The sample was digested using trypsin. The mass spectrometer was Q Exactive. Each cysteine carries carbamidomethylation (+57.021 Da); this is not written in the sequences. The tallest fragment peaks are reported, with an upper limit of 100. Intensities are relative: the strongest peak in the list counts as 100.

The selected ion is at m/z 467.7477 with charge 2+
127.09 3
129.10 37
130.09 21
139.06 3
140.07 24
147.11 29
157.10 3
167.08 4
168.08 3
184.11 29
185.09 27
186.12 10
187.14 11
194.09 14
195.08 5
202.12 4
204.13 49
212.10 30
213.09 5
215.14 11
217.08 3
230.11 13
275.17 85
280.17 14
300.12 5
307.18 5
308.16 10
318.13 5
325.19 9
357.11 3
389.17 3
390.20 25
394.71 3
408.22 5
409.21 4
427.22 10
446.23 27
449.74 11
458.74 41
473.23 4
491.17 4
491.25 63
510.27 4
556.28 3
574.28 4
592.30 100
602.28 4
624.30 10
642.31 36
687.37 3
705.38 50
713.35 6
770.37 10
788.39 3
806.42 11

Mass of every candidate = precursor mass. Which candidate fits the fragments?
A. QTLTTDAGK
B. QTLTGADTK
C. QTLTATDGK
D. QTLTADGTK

Select A (QTLTTDAGK). Counting the matched b and y ions gives 10 for A, 7 for B, 8 for C and 7 for D.

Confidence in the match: secure
Identified fragments:
- 129.10: y1-H2O
- 130.09: y1-NH3
- 147.11: y1
- 186.12: y2-H2O
- 187.14: internal TL-CO
- 202.12: a2
- 204.13: y2
- 212.10: b2-H2O
- 213.09: b2-NH3
- 215.14: internal TL
- 217.08: internal TD
- 230.11: b2
- 275.17: y3
- 300.12: internal TTD-H2O
- 318.13: internal TTD
- 325.19: b3-H2O
- 389.17: internal TTDA
- 390.20: y4
- 394.71: y8-H2O++
- 427.22: b4-NH3
- 458.74: prec-H2O++
- 473.23: y5-H2O
- 491.25: y5
- 574.28: y6-H2O
- 592.30: y6
- 642.31: b6-H2O
- 687.37: y7-H2O
- 705.38: y7
- 713.35: b7-H2O
- 770.37: b8-H2O
- 788.39: b8
- 806.42: y8